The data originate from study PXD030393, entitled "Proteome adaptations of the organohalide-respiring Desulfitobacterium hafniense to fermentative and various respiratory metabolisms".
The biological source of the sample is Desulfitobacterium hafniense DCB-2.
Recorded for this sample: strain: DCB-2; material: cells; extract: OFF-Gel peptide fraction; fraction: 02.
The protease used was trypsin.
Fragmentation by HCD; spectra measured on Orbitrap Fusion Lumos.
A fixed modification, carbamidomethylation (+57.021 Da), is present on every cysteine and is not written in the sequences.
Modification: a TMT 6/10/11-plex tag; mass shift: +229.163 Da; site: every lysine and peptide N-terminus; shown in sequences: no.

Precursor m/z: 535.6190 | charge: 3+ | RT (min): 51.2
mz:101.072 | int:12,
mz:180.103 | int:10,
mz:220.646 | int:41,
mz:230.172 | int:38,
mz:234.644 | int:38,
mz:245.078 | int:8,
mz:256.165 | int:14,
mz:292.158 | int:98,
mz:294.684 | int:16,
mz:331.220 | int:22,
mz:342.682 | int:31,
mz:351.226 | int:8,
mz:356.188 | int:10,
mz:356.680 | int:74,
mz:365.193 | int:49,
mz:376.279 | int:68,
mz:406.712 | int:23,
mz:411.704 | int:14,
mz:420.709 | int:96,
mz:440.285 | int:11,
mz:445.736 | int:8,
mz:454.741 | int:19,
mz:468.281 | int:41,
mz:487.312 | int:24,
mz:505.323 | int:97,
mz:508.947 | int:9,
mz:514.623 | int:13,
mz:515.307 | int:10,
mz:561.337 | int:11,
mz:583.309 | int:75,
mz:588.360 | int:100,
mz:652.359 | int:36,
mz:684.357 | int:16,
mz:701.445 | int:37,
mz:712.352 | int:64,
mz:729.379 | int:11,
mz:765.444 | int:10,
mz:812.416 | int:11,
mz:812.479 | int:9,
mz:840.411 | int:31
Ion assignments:
376.279 → y1
505.323 → y2
652.359 → y3
765.444 → y4
331.220 → b1
468.281 → b2
234.644 → b2 2+
583.309 → b3
292.158 → b3 2+
712.352 → b4
356.680 → b4 2+
840.411 → b5
420.709 → b5 2+
487.312 → y2-H2O
588.360 → y3-CH4SO
701.445 → y4-CH4SO
411.704 → b5-H2O 2+
440.285 → a2
684.357 → a4
812.416 → a5
245.078 → int(DE)
101.072 → imm Q
230.172 → intact tag
Proposed sequence: THDEQLM[Oxidation]EK 99%
Modified residues: oxidation on M7
Calculated monoisotopic mass: 1603.8282 Da
Error: +4.4 ppm
Share of listed intensity explained: 78%
Backbone bonds with an ion: 8 of 8
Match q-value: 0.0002
Measured neutral mass: 1603.835 Da
Stretches of unproven order: none